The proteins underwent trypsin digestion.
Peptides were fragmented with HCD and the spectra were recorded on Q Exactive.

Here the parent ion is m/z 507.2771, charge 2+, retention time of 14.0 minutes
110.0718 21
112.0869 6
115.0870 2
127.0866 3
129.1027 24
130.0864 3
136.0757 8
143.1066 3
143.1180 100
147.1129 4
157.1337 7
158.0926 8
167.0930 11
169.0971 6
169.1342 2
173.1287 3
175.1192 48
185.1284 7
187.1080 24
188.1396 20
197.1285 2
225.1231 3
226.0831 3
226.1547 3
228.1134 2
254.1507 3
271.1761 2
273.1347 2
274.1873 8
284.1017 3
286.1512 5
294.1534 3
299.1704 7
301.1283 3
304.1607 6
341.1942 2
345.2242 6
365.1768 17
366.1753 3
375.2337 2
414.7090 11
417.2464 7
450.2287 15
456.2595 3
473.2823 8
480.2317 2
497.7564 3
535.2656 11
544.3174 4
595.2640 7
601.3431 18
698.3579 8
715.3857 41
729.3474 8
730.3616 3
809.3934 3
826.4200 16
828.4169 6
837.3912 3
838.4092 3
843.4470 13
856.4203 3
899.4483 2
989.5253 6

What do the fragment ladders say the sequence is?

The precursor sits at m/z 507.2771 with charge 2+, so the neutral mass is 1012.540 Da.

Beginning at water plus a proton (19.018), read the y ions from the C-terminus:
y1 175.1192: +156.1014 = R
y3 345.2242: +170.1050 = a gap (could be A + V, or G + L/I, in either order)
y4 473.2823: +128.0581 = Q
y5 544.3174: +71.0351 = A
y6 601.3431: +57.0257 = G
y7 715.3857: +114.0426 = N
y8 843.4470: +128.0613 = Q
Subtracting the last y ion from MH+: 170.10 = L/I with the terminal +57.02

What the steps support is [Carbamidomethyl]-LQNGAQ(170.1050 Da)R; they leave the rest open. Any L could be I.

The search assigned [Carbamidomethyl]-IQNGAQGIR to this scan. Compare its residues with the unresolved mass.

GI accounts for the 170.1050 gap (calc. 170.106).
Calculated mass 1012.541 Da; observed 1012.540 Da.

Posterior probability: 0.90
Assignments: y1 +R = 175.1192 | y3 +GI = 345.2242 | y4 +Q = 473.2823 | y5 +A = 544.3174 | y6 +G = 601.3431 | y7 +N = 715.3857 | y8 +Q = 843.4470 | b2 +[Carbamidomethyl]-IQ = 299.1704 | y1-NH3 = 158.0926 | y4-NH3 = 456.2595 | y7-NH3 = 698.3579 | y8-NH3 = 826.4200 | a1 = 143.1180 | a2 = 271.1761 | imm(R-NH3) = 112.0869